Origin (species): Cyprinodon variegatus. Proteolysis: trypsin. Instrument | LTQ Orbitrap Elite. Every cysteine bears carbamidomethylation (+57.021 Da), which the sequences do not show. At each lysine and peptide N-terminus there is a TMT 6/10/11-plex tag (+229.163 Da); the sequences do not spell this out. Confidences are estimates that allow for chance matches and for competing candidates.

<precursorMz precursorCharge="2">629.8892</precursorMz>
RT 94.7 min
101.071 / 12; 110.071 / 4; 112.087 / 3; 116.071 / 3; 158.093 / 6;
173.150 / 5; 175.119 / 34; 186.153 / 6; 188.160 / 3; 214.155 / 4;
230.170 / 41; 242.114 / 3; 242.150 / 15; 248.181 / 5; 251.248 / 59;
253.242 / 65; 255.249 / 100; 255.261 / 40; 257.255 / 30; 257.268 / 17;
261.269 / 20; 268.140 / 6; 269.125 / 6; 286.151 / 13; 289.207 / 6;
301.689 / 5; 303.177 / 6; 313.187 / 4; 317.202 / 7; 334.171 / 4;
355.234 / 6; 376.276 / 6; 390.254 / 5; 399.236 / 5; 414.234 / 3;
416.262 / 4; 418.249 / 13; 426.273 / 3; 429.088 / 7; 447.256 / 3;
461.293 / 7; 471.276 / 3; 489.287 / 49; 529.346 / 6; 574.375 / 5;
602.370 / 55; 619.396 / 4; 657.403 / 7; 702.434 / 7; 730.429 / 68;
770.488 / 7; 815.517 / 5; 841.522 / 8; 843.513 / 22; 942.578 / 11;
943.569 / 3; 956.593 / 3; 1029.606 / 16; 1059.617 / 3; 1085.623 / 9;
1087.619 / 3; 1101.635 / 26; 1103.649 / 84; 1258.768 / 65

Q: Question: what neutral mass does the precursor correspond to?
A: 1257.764 Da, i.e. (m/z − 1.00728) × 2.

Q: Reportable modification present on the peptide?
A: No, nothing to report.

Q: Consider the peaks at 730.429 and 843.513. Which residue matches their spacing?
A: Measured gap 113.084 versus residue mass 113.084: a match to leucine or isoleucine (L/I).

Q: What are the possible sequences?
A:
- STAIQLIQR (confidence 99%)

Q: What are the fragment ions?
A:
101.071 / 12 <immonium Q>; 110.071 / 4 <?>; 112.087 / 3 <immonium R-NH3>; 116.071 / 3 <?>; 158.093 / 6 <y1-NH3+>;
173.150 / 5 <?>; 175.119 / 34 <y1+>; 186.153 / 6 <?>; 188.160 / 3 <?>; 214.155 / 4 <?>;
230.170 / 41 <intact tag>; 242.114 / 3 <?>; 242.150 / 15 <?>; 248.181 / 5 <?>; 251.248 / 59 <?>;
253.242 / 65 <?>; 255.249 / 100 <?>; 255.261 / 40 <?>; 257.255 / 30 <?>; 257.268 / 17 <?>;
261.269 / 20 <?>; 268.140 / 6 <?>; 269.125 / 6 <?>; 286.151 / 13 <y2-NH3+>; 289.207 / 6 <a1+>;
301.689 / 5 <?>; 303.177 / 6 <y2+>; 313.187 / 4 <int AIQ>; 317.202 / 7 <b1+>; 334.171 / 4 <?>;
355.234 / 6 <int IQL>; 376.276 / 6 <?>; 390.254 / 5 <a2+>; 399.236 / 5 <y3-NH3+>; 414.234 / 3 <int TAIQ>;
416.262 / 4 <y3+>; 418.249 / 13 <b2+>; 426.273 / 3 <int AIQL>; 429.088 / 7 <?>; 447.256 / 3 <?>;
461.293 / 7 <a3+>; 471.276 / 3 <b3-H2O+>; 489.287 / 49 <b3+>; 529.346 / 6 <y4+>; 574.375 / 5 <a4+>;
602.370 / 55 <b4+>; 619.396 / 4 <?>; 657.403 / 7 <y5+>; 702.434 / 7 <a5+>; 730.429 / 68 <b5+>;
770.488 / 7 <y6+>; 815.517 / 5 <a6+>; 841.522 / 8 <y7+>; 843.513 / 22 <b6+>; 942.578 / 11 <y8+>;
943.569 / 3 <?>; 956.593 / 3 <b7+>; 1029.606 / 16 <?>; 1059.617 / 3 <?>; 1085.623 / 9 <?>;
1087.619 / 3 <?>; 1101.635 / 26 <?>; 1103.649 / 84 <?>; 1258.768 / 65 <parent+>

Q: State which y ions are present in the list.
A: y1, y2, y3, y4, y5, y6, y7 and y8.

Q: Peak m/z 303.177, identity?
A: Peak m/z 303.177 -> y2+: the last 2 residues (QR), charge 1+.

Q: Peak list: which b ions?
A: b1, b2, b3, b4, b5, b6 and b7.

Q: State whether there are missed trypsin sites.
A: Zero missed sites.